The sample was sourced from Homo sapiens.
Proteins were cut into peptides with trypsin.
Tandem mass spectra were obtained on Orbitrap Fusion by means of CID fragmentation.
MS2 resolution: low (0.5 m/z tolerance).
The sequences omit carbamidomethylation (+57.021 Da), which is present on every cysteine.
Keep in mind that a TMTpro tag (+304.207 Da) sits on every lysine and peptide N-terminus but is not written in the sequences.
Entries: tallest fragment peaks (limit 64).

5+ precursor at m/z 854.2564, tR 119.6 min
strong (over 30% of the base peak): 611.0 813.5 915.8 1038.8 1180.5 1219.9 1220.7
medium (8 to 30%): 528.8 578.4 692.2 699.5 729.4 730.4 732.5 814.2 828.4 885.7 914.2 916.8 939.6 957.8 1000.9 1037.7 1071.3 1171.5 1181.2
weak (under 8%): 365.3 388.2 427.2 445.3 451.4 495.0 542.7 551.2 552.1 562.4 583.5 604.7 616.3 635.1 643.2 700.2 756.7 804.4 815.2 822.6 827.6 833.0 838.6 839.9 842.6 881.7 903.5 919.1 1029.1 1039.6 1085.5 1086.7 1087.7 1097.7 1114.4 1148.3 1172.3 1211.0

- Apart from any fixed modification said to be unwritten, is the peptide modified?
  Modifications to report: none.

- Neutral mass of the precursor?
  4266.246 Da = 5 × (m/z − 1.00728).

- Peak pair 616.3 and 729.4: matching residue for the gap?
  Between the peaks lies a gap of 113.1, matching leucine or isoleucine (L/I), for which the residue mass is 113.1.

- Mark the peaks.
  365.3 b4²⁺ | 451.4 a2 | 528.8 b7²⁺ | 578.4 b8²⁺ | 616.3 b3 | 692.2 y15³⁺ | 699.5 b10²⁺ | 729.4 b4 | 730.4 b4 isotope | 732.5 b15³⁺ | 813.5 y19³⁺ | 915.8 b11²⁺ | 939.6 y13²⁺ | 957.8 y20³⁺ | 1000.9 y21³⁺ | 1037.7 y15²⁺ | 1071.3 y23³⁺ | 1097.7 b15²⁺ | 1171.5 y18²⁺ | 1180.5 y26³⁺ | 1219.9 y19²⁺

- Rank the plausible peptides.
  SSHLPTEVIEKPPAVPVSFEFSDAKDENER [very strong]